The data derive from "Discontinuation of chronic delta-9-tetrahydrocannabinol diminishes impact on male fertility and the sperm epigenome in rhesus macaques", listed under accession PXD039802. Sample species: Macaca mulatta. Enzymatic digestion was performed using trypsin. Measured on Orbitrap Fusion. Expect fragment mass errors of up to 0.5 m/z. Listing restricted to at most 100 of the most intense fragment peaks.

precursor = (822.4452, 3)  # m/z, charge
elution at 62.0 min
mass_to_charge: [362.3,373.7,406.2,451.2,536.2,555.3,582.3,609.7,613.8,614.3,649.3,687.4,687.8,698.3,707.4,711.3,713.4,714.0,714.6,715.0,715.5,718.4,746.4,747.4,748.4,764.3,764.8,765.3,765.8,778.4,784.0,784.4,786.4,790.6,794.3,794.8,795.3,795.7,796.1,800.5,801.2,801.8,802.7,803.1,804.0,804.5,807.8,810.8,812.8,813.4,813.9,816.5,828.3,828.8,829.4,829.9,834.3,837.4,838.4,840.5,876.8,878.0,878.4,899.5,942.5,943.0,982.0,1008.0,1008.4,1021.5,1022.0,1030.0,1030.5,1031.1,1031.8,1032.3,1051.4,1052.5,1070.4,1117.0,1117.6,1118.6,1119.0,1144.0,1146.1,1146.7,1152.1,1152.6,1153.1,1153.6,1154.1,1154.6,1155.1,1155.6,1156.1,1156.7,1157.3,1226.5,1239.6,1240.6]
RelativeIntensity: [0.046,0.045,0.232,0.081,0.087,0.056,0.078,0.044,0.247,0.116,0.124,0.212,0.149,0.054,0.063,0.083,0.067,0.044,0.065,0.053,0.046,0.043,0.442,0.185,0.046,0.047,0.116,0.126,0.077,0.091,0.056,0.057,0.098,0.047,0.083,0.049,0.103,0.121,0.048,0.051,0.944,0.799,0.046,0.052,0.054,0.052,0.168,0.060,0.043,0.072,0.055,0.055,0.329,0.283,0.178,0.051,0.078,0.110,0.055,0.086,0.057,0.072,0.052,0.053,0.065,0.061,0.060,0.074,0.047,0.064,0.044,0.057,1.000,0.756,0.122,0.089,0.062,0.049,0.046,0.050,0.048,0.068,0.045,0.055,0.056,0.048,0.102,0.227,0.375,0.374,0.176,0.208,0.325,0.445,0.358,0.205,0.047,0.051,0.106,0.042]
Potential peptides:
* (tmtpro)-TPPLVSPQDRTEEEMK(tmtpro) 99%
Modified residues: a TMTpro tag on the N-terminus and a TMTpro tag on K16
Formula: C94[13C]14H179N23[15N]4O35S
Mass error: +0.4 ppm
Intensity explained: 17%
Source protein: Epididymal protein 13 (EDDM13, A0A5F8A9R4)
Taxon: Macaca mulatta
Measured neutral mass: 2464.314 Da
Stretches of unproven order: P3-L4, V5-S6, P7-D9, R10-E12, E14-M15
Peak labels: y15++ at 1030.5 | y7++ at 613.8 | b1 at 406.2 | y15+++ at 687.8 | b9 at 1239.6 | y4 at 840.5 | y3 at 711.3 | y1 at 451.2 | b13++ at 878.0 | b4 at 713.4 | y14++ at 982.0 | y10++ at 784.0 | b6 at 899.5 | y7 at 1226.5 | b9 isotope at 1240.6